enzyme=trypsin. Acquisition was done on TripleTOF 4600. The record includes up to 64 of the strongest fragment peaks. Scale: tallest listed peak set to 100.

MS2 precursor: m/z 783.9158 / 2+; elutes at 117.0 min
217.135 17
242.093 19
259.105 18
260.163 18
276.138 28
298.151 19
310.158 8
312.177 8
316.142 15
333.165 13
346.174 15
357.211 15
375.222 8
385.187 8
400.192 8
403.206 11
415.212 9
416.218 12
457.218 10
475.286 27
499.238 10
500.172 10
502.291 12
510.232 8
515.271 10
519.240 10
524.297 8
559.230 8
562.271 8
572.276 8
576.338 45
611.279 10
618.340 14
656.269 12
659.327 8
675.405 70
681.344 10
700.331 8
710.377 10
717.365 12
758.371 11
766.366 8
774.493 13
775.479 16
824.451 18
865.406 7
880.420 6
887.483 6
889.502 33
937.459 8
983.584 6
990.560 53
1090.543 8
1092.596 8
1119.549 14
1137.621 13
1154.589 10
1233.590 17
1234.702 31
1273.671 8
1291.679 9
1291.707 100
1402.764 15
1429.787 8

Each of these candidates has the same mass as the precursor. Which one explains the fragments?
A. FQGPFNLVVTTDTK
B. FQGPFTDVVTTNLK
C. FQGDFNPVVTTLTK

FQGPFTDVVTTNLK, option B.

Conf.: 99%
Peak identities: y4 (475.29); y5 (576.34); y6 (675.41); y8 (889.50); y9 (990.56); y10 (1137.62); y12 (1291.68); y13 2+ (710.38); b2 (276.14); y3-NH3 (357.21); y12-H2O (1273.67); b2-NH3 (259.11); internal-PFT (346.17); internal-VTTN (416.22)